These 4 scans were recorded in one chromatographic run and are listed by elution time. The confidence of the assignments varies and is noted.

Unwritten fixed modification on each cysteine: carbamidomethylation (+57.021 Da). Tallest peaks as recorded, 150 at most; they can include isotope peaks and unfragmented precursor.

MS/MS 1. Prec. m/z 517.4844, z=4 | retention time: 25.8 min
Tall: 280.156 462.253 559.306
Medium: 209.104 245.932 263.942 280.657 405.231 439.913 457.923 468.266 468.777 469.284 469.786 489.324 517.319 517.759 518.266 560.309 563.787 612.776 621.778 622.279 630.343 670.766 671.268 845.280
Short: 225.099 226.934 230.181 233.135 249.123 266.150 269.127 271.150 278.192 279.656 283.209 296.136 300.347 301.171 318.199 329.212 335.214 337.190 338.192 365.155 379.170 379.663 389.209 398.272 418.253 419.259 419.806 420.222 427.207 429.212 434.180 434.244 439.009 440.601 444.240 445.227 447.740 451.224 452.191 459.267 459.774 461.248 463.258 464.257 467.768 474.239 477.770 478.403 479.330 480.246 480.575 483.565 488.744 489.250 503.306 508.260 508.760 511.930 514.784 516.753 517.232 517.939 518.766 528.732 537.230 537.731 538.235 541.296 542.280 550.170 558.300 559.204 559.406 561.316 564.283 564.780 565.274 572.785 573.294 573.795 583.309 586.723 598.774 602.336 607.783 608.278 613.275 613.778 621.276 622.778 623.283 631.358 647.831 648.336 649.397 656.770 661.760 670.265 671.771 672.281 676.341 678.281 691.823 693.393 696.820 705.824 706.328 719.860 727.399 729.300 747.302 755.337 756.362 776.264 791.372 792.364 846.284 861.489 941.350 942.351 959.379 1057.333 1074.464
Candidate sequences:
1. HASSS[+79.9663]PES[+79.9663]PK[+4.0251]PAPAPGSHR[+6.0201] [0.60]
2. HASS[+79.9663]SPES[+79.9663]PK[+4.0251]PAPAPGSHR[+6.0201] [0.35]
3. HAS[+79.9663]SSPES[+79.9663]PK[+4.0251]PAPAPGSHR[+6.0201] [0.05]
Explained peaks, assuming the first:
y2 318.199
y3 405.231
y4 462.253
y5 559.306
y5^2 280.156
y6 630.343
y7 727.399
y13^3 474.239
b2 209.104
b3 296.136
b5 550.170
b7 776.264
b10^2 586.723
b12^2 670.766
y2-NH3 301.171
y4-H2O 444.240
y4-NH3 445.227
y5-H2O 541.296
y5-NH3 542.280
y5-H2O^2 271.150
b4-H2O 365.155
b5-H3PO4 452.191
b7-H3PO4 678.281
b8-H3PO4 845.280
b10-H3PO4 1074.464
b10-H3PO4^2 537.731
b12-H3PO4^2 621.778
b12-H2O^2 661.760
b14-H3PO4^2 705.824
int(SH) 225.099
int(PK[+4.0251]) 230.181
int(PAP) 266.150
int(PAPA) 337.190
int(PK[+4.0251]PA) 398.272
int(PAPAP) 434.244
y5^2 13C 280.657
int(PAPA) 13C 338.192
y4 13C 463.258
y4 13C2 464.257
b10-H3PO4^2 13C 538.235
y5 13C 560.309
y5 13C2 561.316
b12-H3PO4^2 13C 622.279
b12-H3PO4^2 13C2 622.778
b12-H3PO4^2 13C3 623.283
b12^2 13C 671.268
b12^2 13C2 671.771
b14-H3PO4^2 13C 706.328
b8-H3PO4 13C 846.284

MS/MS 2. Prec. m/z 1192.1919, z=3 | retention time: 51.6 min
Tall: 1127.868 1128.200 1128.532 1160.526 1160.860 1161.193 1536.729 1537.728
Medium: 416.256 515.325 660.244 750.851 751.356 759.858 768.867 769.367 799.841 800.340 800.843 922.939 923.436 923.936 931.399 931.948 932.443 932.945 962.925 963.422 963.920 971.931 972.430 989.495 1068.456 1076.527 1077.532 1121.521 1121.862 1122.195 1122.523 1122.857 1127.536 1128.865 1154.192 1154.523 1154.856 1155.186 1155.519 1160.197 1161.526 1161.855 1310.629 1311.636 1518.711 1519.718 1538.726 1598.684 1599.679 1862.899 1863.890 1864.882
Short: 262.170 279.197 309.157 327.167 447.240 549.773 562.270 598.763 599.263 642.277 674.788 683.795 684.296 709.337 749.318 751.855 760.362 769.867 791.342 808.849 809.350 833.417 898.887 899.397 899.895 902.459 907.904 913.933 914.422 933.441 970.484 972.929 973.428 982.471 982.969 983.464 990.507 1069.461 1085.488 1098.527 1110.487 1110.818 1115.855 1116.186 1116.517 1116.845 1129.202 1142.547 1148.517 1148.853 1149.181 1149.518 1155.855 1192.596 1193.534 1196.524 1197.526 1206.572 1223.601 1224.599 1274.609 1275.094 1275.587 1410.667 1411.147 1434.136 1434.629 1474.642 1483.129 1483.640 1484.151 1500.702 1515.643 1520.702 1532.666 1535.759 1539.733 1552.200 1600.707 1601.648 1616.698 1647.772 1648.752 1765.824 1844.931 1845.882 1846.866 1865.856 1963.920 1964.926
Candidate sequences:
1. R[+6.0201]TNS[+79.9663]DSALHQST[+79.9663]M[+15.9949]TPTQPESFSSGSQDVHQK[+4.0251] [0.40]
2. R[+6.0201]TNS[+79.9663]DSALHQS[+79.9663]TM[+15.9949]TPTQPESFSSGSQDVHQK[+4.0251] [0.15]
3. R[+6.0201]T[+79.9663]NSDSALHQST[+79.9663]M[+15.9949]TPTQPESFSSGSQDVHQK[+4.0251] [0.15]
4. R[+6.0201]T[+79.9663]NSDSALHQS[+79.9663]TM[+15.9949]TPTQPESFSSGSQDVHQK[+4.0251] [0.05]
5. other [0.25]
Explained peaks, assuming the first:
y2 279.197
y3 416.256
y4 515.325
y8 902.459
y9 989.495
y10 1076.527
y11 1223.601
y12 1310.629
y14 1536.729
y14^2 768.867
y16 1765.824
y17 1862.899
y17^2 931.948
y18 1963.920
y18^2 982.471
b5 660.244
b8 931.399
b9 1068.456
b10 1196.524
b10^2 598.763
b11^2 642.277
y2-NH3 262.170
y11-NH3 1206.572
y14-H2O 1518.711
y14-H2O^2 759.858
y15-NH3 1647.772
y17-H2O^2 922.939
b4-H3PO4 447.240
b5-H3PO4 562.270
b8-H3PO4 833.417
b9-H3PO4 970.484
b10-H3PO4^2 549.773
b12-H3PO4^2 683.795
int(PTQ-H2O) 309.157
int(PTQ) 327.167
b10^2 13C 599.263
b12-H3PO4^2 13C 684.296
y14-H2O^2 13C 760.362
y14^2 13C 769.367
y14^2 13C2 769.867
y17-H2O^2 13C 923.436
y17-H2O^2 13C2 923.936
y17^2 13C 932.443
y17^2 13C2 932.945
y17^2 13C3 933.441
y18^2 13C 982.969
y18^2 13C2 983.464
b9 13C 1069.461
y10 13C 1077.532
b10 13C 1197.526
y11 13C 1224.599
y12 13C 1311.636
y14-H2O 13C 1519.718
y14 13C 1537.728
y14 13C2 1538.726
y14 13C3 1539.733
y17 13C 1863.890
y17 13C2 1864.882
y18 13C 1964.926

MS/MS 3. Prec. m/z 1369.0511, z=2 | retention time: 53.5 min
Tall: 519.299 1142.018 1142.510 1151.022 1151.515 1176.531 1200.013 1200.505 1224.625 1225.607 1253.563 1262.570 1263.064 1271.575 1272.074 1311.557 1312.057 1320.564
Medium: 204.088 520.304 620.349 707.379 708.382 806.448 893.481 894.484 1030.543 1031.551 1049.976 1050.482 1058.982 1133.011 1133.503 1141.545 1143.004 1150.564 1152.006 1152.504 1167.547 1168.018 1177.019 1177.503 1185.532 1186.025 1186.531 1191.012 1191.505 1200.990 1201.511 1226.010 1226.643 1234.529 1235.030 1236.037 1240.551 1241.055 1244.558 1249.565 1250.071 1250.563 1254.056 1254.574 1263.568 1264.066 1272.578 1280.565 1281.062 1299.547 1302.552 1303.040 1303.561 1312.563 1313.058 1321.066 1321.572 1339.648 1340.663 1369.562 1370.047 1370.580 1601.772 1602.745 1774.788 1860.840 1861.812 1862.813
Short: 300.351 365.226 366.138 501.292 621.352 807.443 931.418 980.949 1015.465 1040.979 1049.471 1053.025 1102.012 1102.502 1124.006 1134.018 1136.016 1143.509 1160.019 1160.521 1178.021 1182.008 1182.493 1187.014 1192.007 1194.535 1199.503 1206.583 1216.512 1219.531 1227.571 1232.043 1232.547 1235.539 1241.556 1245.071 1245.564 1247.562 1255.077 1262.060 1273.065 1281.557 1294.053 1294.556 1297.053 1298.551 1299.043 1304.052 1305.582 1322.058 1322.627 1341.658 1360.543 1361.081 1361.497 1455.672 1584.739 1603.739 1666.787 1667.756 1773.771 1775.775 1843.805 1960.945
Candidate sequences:
1. ATS[+79.9663]PS[+79.9663]SSVSGDFDDGHHSVSTPGPSR[+6.0201] [0.35]
2. ATS[+79.9663]PSS[+79.9663]SVSGDFDDGHHSVSTPGPSR[+6.0201] [0.15]
3. AT[+79.9663]SPS[+79.9663]SSVSGDFDDGHHSVSTPGPSR[+6.0201] [0.10]
4. AT[+79.9663]S[+79.9663]PSSSVSGDFDDGHHSVSTPGPSR[+6.0201] [0.10]
5. other [0.30]
Explained peaks, assuming the first:
y3 365.226
y5 519.299
y6 620.349
y7 707.379
y8 806.448
y9 893.481
y10 1030.543
y12 1224.625
y13 1339.648
y17 1773.771
y18 1860.840
y23^2 1199.503
y5-H2O 501.292
y11-NH3 1150.564
y13-NH3 1322.627
y15-NH3 1584.739
y18-NH3 1843.805
y20-NH3^2 1015.465
y21-NH3^2 1058.982
y22-H3PO4^2 1102.012
y23-NH3^2 1191.012
precursor-NH3^2 1360.543
y5 13C 520.304
y6 13C 621.352
y7 13C 708.382
y9 13C 894.484
y10 13C 1031.551
y23-NH3^2 13C 1191.505
y23-NH3^2 13C2 1192.007
y13 13C 1340.663
y13 13C2 1341.658

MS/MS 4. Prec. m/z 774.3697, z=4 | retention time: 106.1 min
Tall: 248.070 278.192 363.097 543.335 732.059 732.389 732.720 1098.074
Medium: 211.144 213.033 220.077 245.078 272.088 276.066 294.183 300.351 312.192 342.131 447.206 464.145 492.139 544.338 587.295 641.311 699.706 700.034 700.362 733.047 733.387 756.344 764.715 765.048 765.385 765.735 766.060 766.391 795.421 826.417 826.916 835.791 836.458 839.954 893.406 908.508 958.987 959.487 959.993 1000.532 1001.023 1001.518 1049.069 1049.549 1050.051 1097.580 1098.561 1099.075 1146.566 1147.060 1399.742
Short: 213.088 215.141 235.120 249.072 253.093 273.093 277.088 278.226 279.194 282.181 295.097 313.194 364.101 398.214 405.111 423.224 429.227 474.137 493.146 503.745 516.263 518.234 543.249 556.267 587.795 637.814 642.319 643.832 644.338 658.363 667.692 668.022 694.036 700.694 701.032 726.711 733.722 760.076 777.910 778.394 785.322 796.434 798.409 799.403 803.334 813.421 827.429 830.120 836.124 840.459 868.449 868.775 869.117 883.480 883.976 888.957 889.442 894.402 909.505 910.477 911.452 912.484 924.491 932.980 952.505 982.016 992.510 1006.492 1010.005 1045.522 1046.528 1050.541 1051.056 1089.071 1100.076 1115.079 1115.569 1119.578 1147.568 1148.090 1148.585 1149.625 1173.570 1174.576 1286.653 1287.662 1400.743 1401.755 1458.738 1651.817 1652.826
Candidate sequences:
1. SCDEPLTPPPHSPTSMLQLIHDPVS[+79.9663]PR[+6.0201] [0.99]
Mass error: +3.2 ppm
Share of listed intensity explained: 48%
Explained peaks:
y2 278.192
y5 641.311
y6 756.344
y7 893.406
y7^2 447.206
y8 1006.492
y8^2 503.745
y9 1119.578
y15^2 888.957
y20^2 1146.566
y20^3 764.715
y21^3 798.409
y23^3 868.449
y24^3 911.452
b2 248.070
b3 363.097
b4 492.139
b7 803.334
y5-H3PO4 543.335
y6-H3PO4 658.363
y7-H3PO4 795.421
y7-H3PO4^2 398.214
y8-H3PO4 908.508
y10-H3PO4 1149.625
y15-H3PO4^2 839.954
y16-H3PO4^2 883.480
y18-H3PO4^2 1000.532
y19-H3PO4^2 1049.069
y20-H3PO4^2 1097.580
y21-H3PO4^2 1148.090
b4-H2O 474.137
b7-H2O 785.322
a2 220.077
a4 464.145
int(PL) 211.144
int(DP) 213.088
int(LT) 215.141
int(PH) 235.120
int(DE) 245.078
int(HD) 253.093
int(CD) 276.066
int(PLT-H2O) 294.183
int(PLT) 312.192
int(DEP) 342.131
int(CDE) 405.111
int(PPPH) 429.227
int(PPPHS) 516.263
b2 13C 249.072
y2 13C 279.194
int(PLT) 13C 313.194
b3 13C 364.101
b4 13C 493.146
y5-H3PO4 13C 544.338
y5 13C 642.319
y20^3 13C 765.048
y20^3 13C2 765.385
y15-H3PO4^2 13C 840.459
y16-H3PO4^2 13C 883.976
y7 13C 894.402
y8-H3PO4 13C 909.505
y20-H3PO4^2 13C 1098.074
y20^2 13C 1147.060
y20^2 13C2 1147.568
y21-H3PO4^2 13C 1148.585

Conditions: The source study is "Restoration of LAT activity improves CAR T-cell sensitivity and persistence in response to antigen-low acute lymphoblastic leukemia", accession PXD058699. The biological source of the sample is Homo sapiens. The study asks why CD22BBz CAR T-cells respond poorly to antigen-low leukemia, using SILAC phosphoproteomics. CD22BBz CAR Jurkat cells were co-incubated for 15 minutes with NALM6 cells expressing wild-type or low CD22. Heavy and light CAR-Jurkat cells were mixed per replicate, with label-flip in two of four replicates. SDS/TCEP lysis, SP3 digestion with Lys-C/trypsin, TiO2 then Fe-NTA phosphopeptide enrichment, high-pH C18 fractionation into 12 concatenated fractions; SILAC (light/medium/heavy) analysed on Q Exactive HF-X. Conditions of this sample: strain: Jurkat (CD22BBz CAR clone) co-incubated with NALM6; material: cells; time: 15 min co-incubation; extract: phosphopeptides (TiO2 and Fe-NTA enrichment); fraction: high pH fraction 11. The peptides come from proteins digested with trypsin. Instrument: Q Exactive HF-X, HCD.